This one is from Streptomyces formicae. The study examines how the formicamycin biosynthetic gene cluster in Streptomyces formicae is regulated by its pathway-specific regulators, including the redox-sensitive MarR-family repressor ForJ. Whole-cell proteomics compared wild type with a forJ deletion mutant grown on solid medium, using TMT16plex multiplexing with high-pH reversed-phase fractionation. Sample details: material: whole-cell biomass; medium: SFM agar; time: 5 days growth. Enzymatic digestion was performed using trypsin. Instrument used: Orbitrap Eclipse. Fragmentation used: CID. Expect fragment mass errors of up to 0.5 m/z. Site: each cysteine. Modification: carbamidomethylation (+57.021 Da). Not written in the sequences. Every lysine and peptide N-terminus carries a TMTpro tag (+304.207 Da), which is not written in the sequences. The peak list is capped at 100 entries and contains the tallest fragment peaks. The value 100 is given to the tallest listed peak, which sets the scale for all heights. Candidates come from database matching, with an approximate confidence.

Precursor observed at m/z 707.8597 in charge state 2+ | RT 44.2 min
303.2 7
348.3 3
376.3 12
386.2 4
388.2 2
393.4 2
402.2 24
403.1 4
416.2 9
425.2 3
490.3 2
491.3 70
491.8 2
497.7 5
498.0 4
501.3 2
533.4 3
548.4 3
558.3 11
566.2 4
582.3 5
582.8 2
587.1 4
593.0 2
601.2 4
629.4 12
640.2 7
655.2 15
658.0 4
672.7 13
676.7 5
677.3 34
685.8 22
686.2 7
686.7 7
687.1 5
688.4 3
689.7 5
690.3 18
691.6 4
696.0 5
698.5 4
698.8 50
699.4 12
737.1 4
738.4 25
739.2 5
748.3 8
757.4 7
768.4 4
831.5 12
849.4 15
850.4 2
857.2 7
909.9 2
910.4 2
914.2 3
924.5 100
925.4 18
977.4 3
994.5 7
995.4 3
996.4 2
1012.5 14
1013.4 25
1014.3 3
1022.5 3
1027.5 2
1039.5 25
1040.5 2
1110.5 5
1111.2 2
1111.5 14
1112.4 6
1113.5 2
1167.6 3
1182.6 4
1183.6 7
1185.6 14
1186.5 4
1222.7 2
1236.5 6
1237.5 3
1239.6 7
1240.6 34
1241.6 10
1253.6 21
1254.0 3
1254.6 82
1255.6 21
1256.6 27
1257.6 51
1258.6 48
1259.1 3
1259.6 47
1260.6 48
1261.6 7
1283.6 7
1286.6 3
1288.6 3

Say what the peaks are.
566.2	y4
738.4	y6 +AT
924.5	y8 +GE
1039.5	y9 +D
376.3	b1 +A
491.3	b2 +D
548.4	b3 +G
677.3	b4 +E
748.3	b5 +A
1012.5	b7 +TY
1111.5	b8 +V
1240.6	b9 +E
386.2	y3-NH3
1022.5	y9-NH3
831.5	b6-H2O
994.5	b7-H2O
1222.7	b9-H2O
348.3	a1
849.4	b6 or y7-H2O
698.8	precursor-H2O++
739.2	y6 13C
925.4	y8 13C
995.4	b7-H2O 13C
1040.5	y9 13C
1112.4	b8 13C
1241.6	b9 13C

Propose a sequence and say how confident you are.
ADGEATYVER
Probability correct: 99%
Other contenders: n/a

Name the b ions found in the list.
b1, b2, b3, b4, b5, b7, b8 and b9.